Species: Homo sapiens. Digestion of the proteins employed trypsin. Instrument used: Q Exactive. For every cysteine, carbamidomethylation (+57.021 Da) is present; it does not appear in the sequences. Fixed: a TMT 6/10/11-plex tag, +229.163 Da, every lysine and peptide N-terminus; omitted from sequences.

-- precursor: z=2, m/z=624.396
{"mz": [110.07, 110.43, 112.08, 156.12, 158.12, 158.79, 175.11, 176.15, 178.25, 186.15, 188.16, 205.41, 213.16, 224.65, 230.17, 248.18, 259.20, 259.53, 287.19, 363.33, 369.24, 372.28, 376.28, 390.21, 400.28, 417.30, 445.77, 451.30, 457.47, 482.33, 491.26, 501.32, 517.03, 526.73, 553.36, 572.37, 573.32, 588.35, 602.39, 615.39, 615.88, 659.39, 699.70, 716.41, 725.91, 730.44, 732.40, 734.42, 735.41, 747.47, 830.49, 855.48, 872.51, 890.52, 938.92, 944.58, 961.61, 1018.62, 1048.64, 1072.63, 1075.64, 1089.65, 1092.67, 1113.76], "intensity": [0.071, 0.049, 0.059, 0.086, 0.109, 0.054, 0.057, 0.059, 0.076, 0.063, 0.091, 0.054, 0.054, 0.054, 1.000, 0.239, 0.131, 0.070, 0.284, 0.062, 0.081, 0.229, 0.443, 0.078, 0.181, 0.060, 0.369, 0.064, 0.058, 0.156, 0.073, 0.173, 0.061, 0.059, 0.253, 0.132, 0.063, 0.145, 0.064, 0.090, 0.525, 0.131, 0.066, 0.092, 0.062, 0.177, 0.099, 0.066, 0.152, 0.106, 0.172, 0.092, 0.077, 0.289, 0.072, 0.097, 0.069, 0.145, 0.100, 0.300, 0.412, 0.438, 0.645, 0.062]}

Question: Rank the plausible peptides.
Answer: GLTSAGRK (firm, 99%)

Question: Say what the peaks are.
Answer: 230.17 (tag ion); 615.88 (p-NH3(2+)); 376.28 (y(1)); 287.19 (b(1)); 372.28 (a(2)); 400.28 (b(2)); 730.44 (y(5)-NH3); 501.32 (b(3)); 588.35 (b(4)); 572.37 (y(3)-NH3); 659.39 (b(5)); 259.20 (a(1)); 747.47 (y(5)); 944.58 (y(7)-NH3); 716.41 (b(6)); 855.48 (b(7)-NH3); 615.39 (p-H2O(2+)); 872.51 (b(7)); 961.61 (y(7))

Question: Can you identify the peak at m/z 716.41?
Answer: The signal at m/z 716.41 is annotated b(6): the first 6 residues (GLTSAG), charge 1+.

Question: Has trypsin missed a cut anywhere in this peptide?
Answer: 1, located after R7.